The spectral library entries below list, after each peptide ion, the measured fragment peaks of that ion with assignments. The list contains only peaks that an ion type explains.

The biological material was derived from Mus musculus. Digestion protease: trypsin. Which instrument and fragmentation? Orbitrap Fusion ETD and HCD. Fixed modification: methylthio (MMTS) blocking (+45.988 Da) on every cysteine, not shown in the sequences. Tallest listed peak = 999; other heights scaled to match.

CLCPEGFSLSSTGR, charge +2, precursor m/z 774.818
120.08,194 [imm. F] 122.01,50 [a(1)] 158.09,41 [y(1)-NH3] 173.13,102 [int SL-CO] 175.12,115 [y(1)]
187.07,34 [int EG] 199.11,144 [int PE-CO] 201.12,71 [int SL] 219.06,61 [int CP-CO] 227.10,156 [int PE]
235.09,565 [a(2)] 247.06,63 [int CP] 263.09,411 [b(2)] 284.12,128 [int PEG] 316.16,37 [y(3)-NH3]
376.10,36 [int CPE] 403.20,54 [y(4)-NH3] 420.22,73 [y(4)] 507.25,275 [y(5)] 560.27,70 [y(11)-H2O 2+]
569.28,404 [y(11) 2+] 620.34,183 [y(6)] 707.37,547 [y(7)] 854.43,226 [y(8)] 911.46,824 [y(9)]
1040.50,390 [y(10)] 1119.54,108 [y(11)-H2O] 1137.55,999 [y(11)] 1286.55,261 [y(12)]
Confidence: 99%